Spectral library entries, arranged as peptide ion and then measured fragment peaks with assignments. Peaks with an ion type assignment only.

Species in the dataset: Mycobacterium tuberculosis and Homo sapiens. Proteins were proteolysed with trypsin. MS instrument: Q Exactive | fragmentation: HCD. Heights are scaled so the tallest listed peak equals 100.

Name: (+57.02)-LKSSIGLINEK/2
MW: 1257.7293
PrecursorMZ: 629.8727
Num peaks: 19
129.102 67 y_1-H2O
130.086 11 y_1-NH3
143.118 100 a_1
147.113 19 y_1
258.145 9 y_2-H2O
276.155 5 y_2
299.207 10 b_2
345.176 6 int. SSIG
373.171 9 y_3-NH3
386.239 4 b_3
390.199 18 y_3
503.284 11 y_4
544.820 8 y_10++
673.389 12 y_6
786.464 5 y_7
873.509 8 y_8
942.515 5 y_9-H2O
960.538 37 y_9
1088.630 8 y_10
Estimated probability: 90%

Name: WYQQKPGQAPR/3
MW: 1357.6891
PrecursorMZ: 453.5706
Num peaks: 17
101.071 10 imm Q
136.076 27 imm Y
159.092 47 imm W
175.119 17 y_1
255.146 9 y_2-NH3
272.172 8 y_2
313.174 10 y_6++
322.154 11 a_2
343.208 8 y_3
354.178 5 int. PGQA
377.223 4 y_7++
432.739 5 y_8-NH3++
496.772 13 y_9-NH3++
586.813 6 y_10++
625.342 100 y_6
753.437 14 y_7
881.497 10 y_8
Estimated probability: 99%